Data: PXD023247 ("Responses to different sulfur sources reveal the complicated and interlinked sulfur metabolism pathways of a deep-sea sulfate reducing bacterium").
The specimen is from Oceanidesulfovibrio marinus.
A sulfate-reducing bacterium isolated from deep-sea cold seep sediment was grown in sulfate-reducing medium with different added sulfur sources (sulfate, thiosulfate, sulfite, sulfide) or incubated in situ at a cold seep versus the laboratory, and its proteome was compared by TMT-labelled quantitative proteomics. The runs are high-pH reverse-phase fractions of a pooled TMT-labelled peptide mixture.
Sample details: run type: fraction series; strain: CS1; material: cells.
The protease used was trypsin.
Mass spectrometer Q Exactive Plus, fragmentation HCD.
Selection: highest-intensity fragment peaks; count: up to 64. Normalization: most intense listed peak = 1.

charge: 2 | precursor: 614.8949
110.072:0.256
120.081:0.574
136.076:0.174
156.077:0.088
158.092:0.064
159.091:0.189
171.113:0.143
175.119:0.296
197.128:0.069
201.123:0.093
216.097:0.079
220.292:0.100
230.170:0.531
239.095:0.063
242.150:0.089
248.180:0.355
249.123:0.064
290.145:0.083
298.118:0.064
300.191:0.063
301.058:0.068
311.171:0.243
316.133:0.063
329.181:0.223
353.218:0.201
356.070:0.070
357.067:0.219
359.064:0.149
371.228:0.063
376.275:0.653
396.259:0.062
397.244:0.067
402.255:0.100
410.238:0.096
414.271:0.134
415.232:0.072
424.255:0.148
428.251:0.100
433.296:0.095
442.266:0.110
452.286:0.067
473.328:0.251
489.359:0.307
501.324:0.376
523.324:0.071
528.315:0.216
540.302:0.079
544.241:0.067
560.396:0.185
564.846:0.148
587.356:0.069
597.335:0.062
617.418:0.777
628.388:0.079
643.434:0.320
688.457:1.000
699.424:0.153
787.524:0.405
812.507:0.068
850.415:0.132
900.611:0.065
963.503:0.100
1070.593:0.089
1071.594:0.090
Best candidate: LGASLVAGALK[TMT6plex]
ID confidence: firm
Calculated mass: 1227.7754 Da
Precursor error: -0.1 ppm
From protein: Phosphate acyltransferase (plsX, A0A6P1ZE44)
Position in protein: 280-290
Residues the ladder does not order: L1-G2
Fragment ions:
110.072:0.256 = n/a
120.081:0.574 = n/a
136.076:0.174 = n/a
156.077:0.088 = n/a
158.092:0.064 = n/a
159.091:0.189 = n/a
171.113:0.143 = b2
175.119:0.296 = n/a
197.128:0.069 = n/a
201.123:0.093 = n/a
216.097:0.079 = GAS internal
220.292:0.100 = n/a
230.170:0.531 = cleaved tag
239.095:0.063 = n/a
242.150:0.089 = b3
248.180:0.355 = n/a
249.123:0.064 = n/a
290.145:0.083 = n/a
298.118:0.064 = n/a
300.191:0.063 = SLV internal
301.058:0.068 = n/a
311.171:0.243 = b4-H2O
316.133:0.063 = n/a
329.181:0.223 = b4
353.218:0.201 = n/a
356.070:0.070 = n/a
357.067:0.219 = n/a
359.064:0.149 = n/a
371.228:0.063 = ASLV internal
376.275:0.653 = y1
396.259:0.062 = n/a
397.244:0.067 = n/a
402.255:0.100 = n/a
410.238:0.096 = n/a
414.271:0.134 = a5
415.232:0.072 = n/a
424.255:0.148 = b5-H2O
428.251:0.100 = n/a
433.296:0.095 = n/a
442.266:0.110 = b5
452.286:0.067 = n/a
473.328:0.251 = n/a
489.359:0.307 = y2
501.324:0.376 = n/a
523.324:0.071 = b6-H2O
528.315:0.216 = n/a
540.302:0.079 = n/a
544.241:0.067 = n/a
560.396:0.185 = y3
564.846:0.148 = n/a
587.356:0.069 = n/a
597.335:0.062 = n/a
617.418:0.777 = y4
628.388:0.079 = n/a
643.434:0.320 = n/a
688.457:1.000 = y5
699.424:0.153 = n/a
787.524:0.405 = y6
812.507:0.068 = n/a
850.415:0.132 = n/a
900.611:0.065 = y7
963.503:0.100 = n/a
1070.593:0.089 = n/a
1071.594:0.090 = n/a